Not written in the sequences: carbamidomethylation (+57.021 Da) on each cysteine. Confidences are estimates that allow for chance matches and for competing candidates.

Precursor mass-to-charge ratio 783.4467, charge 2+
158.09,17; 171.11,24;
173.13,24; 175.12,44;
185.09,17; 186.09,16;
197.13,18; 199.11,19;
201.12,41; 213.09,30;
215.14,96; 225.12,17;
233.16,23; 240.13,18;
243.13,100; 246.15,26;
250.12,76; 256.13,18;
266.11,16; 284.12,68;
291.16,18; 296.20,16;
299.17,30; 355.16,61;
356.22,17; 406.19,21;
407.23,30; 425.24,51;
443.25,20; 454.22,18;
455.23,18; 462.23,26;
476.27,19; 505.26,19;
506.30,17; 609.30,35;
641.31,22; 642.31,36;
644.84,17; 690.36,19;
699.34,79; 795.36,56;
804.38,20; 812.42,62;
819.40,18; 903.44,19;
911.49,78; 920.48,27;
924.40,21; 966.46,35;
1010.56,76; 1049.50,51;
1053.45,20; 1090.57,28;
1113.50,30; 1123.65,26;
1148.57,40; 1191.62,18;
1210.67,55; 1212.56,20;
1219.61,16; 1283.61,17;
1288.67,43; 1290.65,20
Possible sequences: not identified
Measured neutral mass: 1564.879 Da

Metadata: Cleaved with trypsin. The experiment used Q Exactive as its mass spectrometer.